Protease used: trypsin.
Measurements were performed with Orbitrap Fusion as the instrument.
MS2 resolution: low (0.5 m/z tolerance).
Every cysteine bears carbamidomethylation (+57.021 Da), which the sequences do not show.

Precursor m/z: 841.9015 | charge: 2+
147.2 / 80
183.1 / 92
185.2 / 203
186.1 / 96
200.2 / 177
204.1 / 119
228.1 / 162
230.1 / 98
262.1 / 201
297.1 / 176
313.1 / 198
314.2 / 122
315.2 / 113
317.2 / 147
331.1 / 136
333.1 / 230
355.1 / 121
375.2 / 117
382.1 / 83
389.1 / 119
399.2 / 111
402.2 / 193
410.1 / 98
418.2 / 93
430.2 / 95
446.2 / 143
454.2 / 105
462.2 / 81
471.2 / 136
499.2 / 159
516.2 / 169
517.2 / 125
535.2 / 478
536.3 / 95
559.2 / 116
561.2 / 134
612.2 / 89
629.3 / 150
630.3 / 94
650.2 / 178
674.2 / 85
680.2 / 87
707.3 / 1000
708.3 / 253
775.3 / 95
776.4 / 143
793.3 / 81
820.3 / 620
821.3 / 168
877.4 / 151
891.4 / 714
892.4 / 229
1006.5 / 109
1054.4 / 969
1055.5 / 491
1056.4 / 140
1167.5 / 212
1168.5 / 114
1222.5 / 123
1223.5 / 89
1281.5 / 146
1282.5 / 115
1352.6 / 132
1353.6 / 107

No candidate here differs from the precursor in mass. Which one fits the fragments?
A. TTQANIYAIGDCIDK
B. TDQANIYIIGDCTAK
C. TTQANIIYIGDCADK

Choose A, TTQANIYAIGDCIDK. Totals of matched b and y ions: 17 for A, 2 for B and 12 for C.

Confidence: 0.90
Annotated peaks: [(707.3, "y6"), (1054.4, "y9"), (891.4, "y8"), (820.3, "y7"), (1055.5, "y9 iso1"), (535.2, "y4"), (708.3, "y6 iso1"), (892.4, "y8 iso1"), (1167.5, "y10"), (185.2, "b2-18"), (262.1, "y2"), (313.1, "b3-18"), (402.2, "b4"), (650.2, "y5"), (516.2, "b5"), (821.3, "y7 iso1"), (499.2, "b5-17"), (629.3, "b6"), (1281.5, "y11"), (446.2, "y8(2+)"), (331.1, "b3"), (1352.6, "y12"), (375.2, "y3"), (1282.5, "y11 iso1"), (1168.5, "y10 iso1"), (1353.6, "y12 iso1"), (536.3, "y4 iso1"), (775.3, "b7-17"), (612.2, "b6-17"), (147.2, "y1")]